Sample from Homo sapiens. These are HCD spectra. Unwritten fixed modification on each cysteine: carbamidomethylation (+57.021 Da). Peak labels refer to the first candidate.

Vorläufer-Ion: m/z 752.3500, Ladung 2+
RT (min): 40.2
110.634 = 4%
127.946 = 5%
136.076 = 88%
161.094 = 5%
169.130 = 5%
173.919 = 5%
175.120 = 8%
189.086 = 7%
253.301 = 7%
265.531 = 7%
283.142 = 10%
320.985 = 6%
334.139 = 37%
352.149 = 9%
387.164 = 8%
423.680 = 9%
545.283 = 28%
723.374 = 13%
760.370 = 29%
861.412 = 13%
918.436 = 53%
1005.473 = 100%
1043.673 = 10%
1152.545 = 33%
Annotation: y1 = 175.120, y4 = 545.283, y6 = 760.370, y7 = 861.412, y8 = 918.436, y9 = 1005.473, y10 = 1152.545, b2 = 189.086, b3 = 352.149, b3-H2O = 334.139, a2 = 161.094, immonium Y = 136.076
Candidate: TSYFSGTTNPWSR (confidence 0.99)
Molecular formula: C67H94N18O22; Calculated monoisotopic mass: 1502.6790 Da; Bonds covered: 8 of 12; Taxon: Homo sapiens